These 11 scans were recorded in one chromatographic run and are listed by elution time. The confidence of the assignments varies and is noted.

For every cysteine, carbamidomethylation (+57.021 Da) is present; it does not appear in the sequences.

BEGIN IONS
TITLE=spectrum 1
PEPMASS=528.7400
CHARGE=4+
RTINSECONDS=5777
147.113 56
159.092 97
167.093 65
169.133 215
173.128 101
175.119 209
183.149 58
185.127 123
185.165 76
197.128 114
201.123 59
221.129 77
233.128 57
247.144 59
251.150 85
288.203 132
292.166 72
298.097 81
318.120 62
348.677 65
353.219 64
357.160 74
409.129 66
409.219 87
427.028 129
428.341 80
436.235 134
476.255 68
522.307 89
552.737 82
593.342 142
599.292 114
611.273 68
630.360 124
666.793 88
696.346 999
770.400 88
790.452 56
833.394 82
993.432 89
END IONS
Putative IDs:
* YKPVCN(+0.98)QVECHPYFNR (confidence 50%)
* YKPVCNQ(+0.98)VECHPYFNR (confidence 40%)
* YKPVCNQVECHPYFNR via the M+1 peak (confidence 10%)
From protein: Aldo-keto reductase family 1 member C3 (AKR1C3, P42330)
Location: 184-199
Measured neutral mass: 2110.931 Da
Fragment matches (best match):
169.133 → internal PV-CO
175.119 → y1
197.128 → internal PV
292.166 → b2
298.097 → internal CH
348.677 → y5(2+)
357.160 → internal PVC
436.235 → y3
552.737 → y8-H2O(2+)
599.292 → y4
611.273 → y9(2+)
666.793 → y10-NH3(2+)
696.346 → y5
833.394 → y6
993.432 → y7

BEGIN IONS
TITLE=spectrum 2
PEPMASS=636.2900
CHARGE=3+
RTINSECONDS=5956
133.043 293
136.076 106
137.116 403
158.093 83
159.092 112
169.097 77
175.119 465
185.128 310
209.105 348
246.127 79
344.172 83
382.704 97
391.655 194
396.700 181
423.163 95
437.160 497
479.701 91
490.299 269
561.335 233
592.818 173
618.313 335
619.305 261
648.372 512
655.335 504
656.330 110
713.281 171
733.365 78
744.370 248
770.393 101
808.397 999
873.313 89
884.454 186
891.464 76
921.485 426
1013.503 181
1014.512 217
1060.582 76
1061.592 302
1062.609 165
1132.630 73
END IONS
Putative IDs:
* M(+15.99)GAHYHCIICSATITR (confidence 90%)
Modified residues: oxidation on M1
Formula: C79H127N25O24S3
Monoisotopic mass: 1905.8648 Da
Error: -8.7 ppm
From protein: tRNA (guanine(27)-N(2))-dimethyltransferase (TRMT1L, Q7Z2T5)
Location: 180-195
Measured neutral mass: 1905.848 Da
Fragment matches:
133.043 → C(cam) immonium
136.076 → Y immonium
158.093 → y1-NH3
175.119 → y1
209.105 → internal AH
437.160 → b7(2+)
490.299 → y4
561.335 → y5
648.372 → y6
713.281 → b6
808.397 → y7
873.313 → b7
921.485 → y8

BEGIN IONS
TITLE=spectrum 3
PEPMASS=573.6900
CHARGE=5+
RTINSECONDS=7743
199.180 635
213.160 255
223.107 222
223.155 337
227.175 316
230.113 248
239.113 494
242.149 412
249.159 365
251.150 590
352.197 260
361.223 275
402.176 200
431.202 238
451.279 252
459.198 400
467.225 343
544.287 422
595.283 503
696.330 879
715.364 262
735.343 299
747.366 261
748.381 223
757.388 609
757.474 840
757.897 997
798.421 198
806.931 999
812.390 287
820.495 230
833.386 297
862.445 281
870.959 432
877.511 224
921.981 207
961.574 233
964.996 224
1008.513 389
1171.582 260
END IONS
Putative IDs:
* LGYTHLYSSTQVSVRPLQHTQYER via the M+1 peak (confidence 90%)
Modified residues: none
Formula: C127H195N37O39
Monoisotopic mass: 2862.4413 Da
From protein: Dolichyl-diphosphooligosaccharide--protein glycosyltransferase 48 kDa subunit (DDOST, P39656)
Location: 397-420
Measured neutral mass: 2863.414 Da (M+1 peak)
Fragment matches:
352.197 → internal THL
402.176 → internal YTH
459.198 → internal GYTH
467.225 → y3
595.283 → y4
696.330 → y5
757.388 → y12(2+)
798.421 → y13-NH3(2+)
806.931 → y13(2+)
833.386 → y6
862.445 → y14-NH3(2+)
870.959 → y14(2+)
964.996 → y16(2+)
1008.513 → y17(2+)
1171.582 → y9

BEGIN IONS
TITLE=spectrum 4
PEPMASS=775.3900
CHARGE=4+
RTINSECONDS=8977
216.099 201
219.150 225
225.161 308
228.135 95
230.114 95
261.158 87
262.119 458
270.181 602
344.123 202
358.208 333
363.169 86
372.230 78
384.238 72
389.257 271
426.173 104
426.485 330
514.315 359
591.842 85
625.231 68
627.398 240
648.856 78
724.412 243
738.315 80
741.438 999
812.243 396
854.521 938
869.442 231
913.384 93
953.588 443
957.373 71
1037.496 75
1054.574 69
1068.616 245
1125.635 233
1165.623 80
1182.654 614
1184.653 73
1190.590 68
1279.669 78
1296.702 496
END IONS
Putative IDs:
* IGVFNTSGGSHSGQNSGTLNGGDVINLRPNK via the M+1 peak (confidence 45%)
* IGVFNTSGGSHSGQN(+0.98)SGTLNGGDVINLRPNK (confidence 20%)
* IGVFNTSGGSHSGQ(+0.98)NSGTLNGGDVINLRPNK (confidence 15%)
* IGVFN(+0.98)TSGGSHSGQNSGTLNGGDVINLRPNK (confidence 10%)
From protein: Ras-related protein Rab-23 (RAB23, Q9ULC3)
Location: 191-221
Measured neutral mass: 3097.531 Da (M+1 peak)
Fragment matches (best match):
216.099 → internal NT
228.135 → internal LN
261.158 → y2
262.119 → internal FN
270.181 → b3
344.123 → internal NGGD
358.208 → y3
363.169 → internal FNT
384.238 → internal NLR
514.315 → y4
627.398 → y5
648.856 → y12(2+)
724.412 → y6-NH3
741.438 → y6
854.521 → y7
953.588 → y8
1068.616 → y9
1125.635 → y10
1165.623 → y11-NH3
1182.654 → y11
1279.669 → y12-NH3
1296.702 → y12

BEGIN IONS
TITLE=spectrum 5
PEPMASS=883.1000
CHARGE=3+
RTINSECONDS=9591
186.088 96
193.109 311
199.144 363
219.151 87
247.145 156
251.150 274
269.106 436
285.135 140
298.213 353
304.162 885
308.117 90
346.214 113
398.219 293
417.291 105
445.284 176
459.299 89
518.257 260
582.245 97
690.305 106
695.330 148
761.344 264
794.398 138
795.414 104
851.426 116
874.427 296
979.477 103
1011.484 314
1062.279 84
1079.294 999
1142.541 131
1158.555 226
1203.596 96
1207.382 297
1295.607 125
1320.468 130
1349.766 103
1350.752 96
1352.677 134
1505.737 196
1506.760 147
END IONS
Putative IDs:
* HMGQQLVGQYPIHFHLAGDVDER (confidence 99%)
Modified residues: none
Formula: C117H175N35O34S
Monoisotopic mass: 2646.2761 Da
Error: +0.8 ppm
From protein: Cell migration-inducing and hyaluronan-binding protein (CEMIP, Q8WUJ3)
Location: 546-568
Measured neutral mass: 2646.278 Da
Fragment matches:
186.088 → internal GQ
251.150 → internal IH
269.106 → b2
285.135 → internal HF
304.162 → y2
308.117 → b3-H2O
398.219 → internal IHF
518.257 → y4
582.245 → b5
690.305 → y6
695.330 → b6
761.344 → y7
794.398 → b7
851.426 → b8
874.427 → y8
979.477 → b9
1011.484 → y9
1142.541 → b10
1158.555 → y10
1295.607 → y11
1352.677 → b12
1505.737 → y13

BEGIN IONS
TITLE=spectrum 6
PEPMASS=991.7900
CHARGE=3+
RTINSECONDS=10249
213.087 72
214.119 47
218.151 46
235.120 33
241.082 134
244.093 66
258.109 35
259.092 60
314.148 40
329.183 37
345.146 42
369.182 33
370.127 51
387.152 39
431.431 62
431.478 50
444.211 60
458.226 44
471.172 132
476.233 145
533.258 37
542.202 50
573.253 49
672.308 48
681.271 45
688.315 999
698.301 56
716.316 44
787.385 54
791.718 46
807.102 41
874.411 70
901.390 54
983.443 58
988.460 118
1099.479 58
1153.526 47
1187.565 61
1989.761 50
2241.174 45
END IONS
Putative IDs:
* QEEESLGQVTDQVEVNAQNSVPDEEAK via the M+1 peak (confidence 70%)
* QEEESLGQVTDQVEVN(+0.98)AQNSVPDEEAK (confidence 10%)
* QEEESLGQVTDQ(+0.98)VEVNAQNSVPDEEAK (confidence 5%)
From protein: Caldesmon (CALD1, Q05682)
Location: 54-80
Measured neutral mass: 2972.348 Da (M+1 peak)
Fragment matches (best match):
213.087 → internal PD
214.119 → internal VN
218.151 → y2
241.082 → b2-NH3
244.093 → internal DQ
258.109 → b2
259.092 → internal EE
314.148 → internal NAQ
329.183 → y3-H2O
370.127 → b3-NH3
387.152 → b3
444.211 → internal QVTD
458.226 → y4-H2O
471.172 → internal PDEE
476.233 → y4
573.253 → y5-H2O
688.315 → y6
698.301 → b6-H2O
716.316 → b6
787.385 → y7
874.411 → y8
901.390 → b8
983.443 → b9-NH3
988.460 → y9
1099.479 → y10-NH3
1187.565 → y11

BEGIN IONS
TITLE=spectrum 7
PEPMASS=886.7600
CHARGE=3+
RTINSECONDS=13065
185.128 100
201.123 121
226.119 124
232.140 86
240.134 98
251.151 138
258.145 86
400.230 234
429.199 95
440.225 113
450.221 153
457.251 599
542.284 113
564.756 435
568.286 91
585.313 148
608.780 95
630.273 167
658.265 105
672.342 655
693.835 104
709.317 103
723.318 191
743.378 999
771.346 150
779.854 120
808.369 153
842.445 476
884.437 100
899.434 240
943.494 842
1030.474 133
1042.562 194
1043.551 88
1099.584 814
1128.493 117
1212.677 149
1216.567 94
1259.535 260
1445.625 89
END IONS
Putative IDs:
* NDPGHHIIEDMWLGVTVASQGPAGR via the M+1 peak (confidence 90%)
Modified residues: none
Formula: C115H177N35O36S
Monoisotopic mass: 2656.2816 Da
From protein: Integrin alpha-3 (ITGA3, P26006)
Location: 112-136
Measured neutral mass: 2657.258 Da (M+1 peak)
Fragment matches:
201.123 → internal VT
226.119 → internal GPA
232.140 → y2
240.134 → internal GVT-H2O
251.151 → internal HI
258.145 → internal GVT
400.230 → y4
429.199 → internal PGHH
440.225 → y5-NH3
457.251 → y5
542.284 → internal PGHHI
564.756 → b10(2+)
568.286 → y6-NH3
585.313 → y6
630.273 → b11(2+)
658.265 → b6
672.342 → y7
723.318 → b12(2+)
743.378 → y8
771.346 → b7
779.854 → b13(2+)
808.369 → b14(2+)
842.445 → y9
884.437 → b8
943.494 → y10
1042.562 → y11
1099.584 → y12
1212.677 → y13
1259.535 → b11
1445.625 → b12

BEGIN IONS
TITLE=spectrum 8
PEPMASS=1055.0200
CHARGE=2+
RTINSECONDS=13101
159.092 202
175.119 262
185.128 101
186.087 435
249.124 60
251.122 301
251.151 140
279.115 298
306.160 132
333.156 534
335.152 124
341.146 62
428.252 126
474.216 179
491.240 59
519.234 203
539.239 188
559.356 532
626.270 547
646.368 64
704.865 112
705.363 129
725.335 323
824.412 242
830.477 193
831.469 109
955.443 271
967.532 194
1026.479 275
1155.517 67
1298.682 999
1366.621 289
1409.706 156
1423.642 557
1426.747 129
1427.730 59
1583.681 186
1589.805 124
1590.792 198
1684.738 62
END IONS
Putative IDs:
* ANFWYQPSFHGVDLSALR via the M+1 peak (confidence 90%)
Modified residues: none
Formula: C99H138N26O26
Monoisotopic mass: 2107.0276 Da
From protein: Histone-arginine methyltransferase CARM1 (CARM1, Q86X55)
Location: 310-327
Measured neutral mass: 2108.025 Da (M+1 peak)
Fragment matches:
159.092 → W immonium
175.119 → y1
185.128 → internal AL
186.087 → b2
333.156 → b3
491.240 → a4
519.234 → b4
559.356 → y5
704.865 → y13-H2O(2+)
705.363 → y13-NH3(2+)
830.477 → y8
967.532 → y9
1298.682 → y12
1409.706 → y13-NH3
1426.747 → y13
1589.805 → y14

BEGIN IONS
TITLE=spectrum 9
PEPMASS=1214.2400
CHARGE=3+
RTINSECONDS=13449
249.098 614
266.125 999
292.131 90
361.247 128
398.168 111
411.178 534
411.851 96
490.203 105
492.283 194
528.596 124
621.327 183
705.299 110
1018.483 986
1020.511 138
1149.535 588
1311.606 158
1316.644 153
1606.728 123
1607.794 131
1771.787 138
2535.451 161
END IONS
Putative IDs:
* HQYYNQEWTLWDRFEVQGLQPNGEEMTLK via the M+1 peak (confidence 60%)
* something else (confidence 40%)
Measured neutral mass: 3639.698 Da (M+1 peak)
Fragment matches:
249.098 → b2-NH3
266.125 → b2
361.247 → y3
398.168 → internal PNGE
411.178 → b3-H2O
492.283 → y4
621.327 → y5
1018.483 → y9
1311.606 → b20(2+)
1316.644 → y12

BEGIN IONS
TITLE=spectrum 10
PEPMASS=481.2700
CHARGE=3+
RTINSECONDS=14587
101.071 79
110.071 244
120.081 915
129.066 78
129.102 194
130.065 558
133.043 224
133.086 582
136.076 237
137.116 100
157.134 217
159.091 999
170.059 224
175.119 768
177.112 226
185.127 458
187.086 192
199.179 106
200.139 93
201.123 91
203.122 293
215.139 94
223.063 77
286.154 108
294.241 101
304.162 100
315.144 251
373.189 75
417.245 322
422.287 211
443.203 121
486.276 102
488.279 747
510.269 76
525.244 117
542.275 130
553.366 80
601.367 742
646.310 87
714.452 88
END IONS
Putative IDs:
* WQQVWLLALER (confidence 99%)
Modified residues: none
Formula: C69H104N18O16
Monoisotopic mass: 1440.7878 Da
Error: +0.3 ppm
Measured neutral mass: 1440.788 Da
Fragment matches:
101.071 → Q immonium
157.134 → internal LA-CO
159.091 → W immonium
175.119 → y1
185.127 → internal LA
286.154 → y2-H2O
304.162 → y2
315.144 → b2
417.245 → y3
443.203 → b3
488.279 → y4
525.244 → b4-NH3
542.275 → b4
601.367 → y5
714.452 → y6

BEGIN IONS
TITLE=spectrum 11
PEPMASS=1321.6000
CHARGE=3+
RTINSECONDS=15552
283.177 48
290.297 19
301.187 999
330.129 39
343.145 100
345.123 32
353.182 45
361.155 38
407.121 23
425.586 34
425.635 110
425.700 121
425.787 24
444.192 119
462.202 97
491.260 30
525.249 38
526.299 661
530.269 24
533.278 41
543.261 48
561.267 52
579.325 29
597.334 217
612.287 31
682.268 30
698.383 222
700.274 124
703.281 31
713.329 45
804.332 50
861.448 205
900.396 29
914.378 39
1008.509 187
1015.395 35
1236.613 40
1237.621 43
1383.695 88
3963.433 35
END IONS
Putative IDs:
* VTCTVCTPDGSEVDVDVVENEDGTFDIFYTAPQPGK via the M+1 peak (confidence 85%)
* something else (confidence 15%)
Modified residues: only the fixed ones
Formula: C170H257N41O64S2
Monoisotopic mass: 3960.7557 Da
From protein: Filamin-A (FLNA, P21333)
Location: 1684-1719
Measured neutral mass: 3961.778 Da (M+1 peak)
Fragment matches:
283.177 → y3-H2O
301.187 → y3
330.129 → internal DVD
343.145 → b3-H2O
361.155 → b3
444.192 → b4-H2O
462.202 → b4
526.299 → y5
533.278 → a5
543.261 → b5-H2O
561.267 → b5
597.334 → y6
698.383 → y7
804.332 → b7-H2O
861.448 → y8
1008.509 → y9
1383.695 → y12

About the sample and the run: The sample comes from Homo sapiens. Enzyme used for proteolysis: trypsin. The fragments were produced by HCD.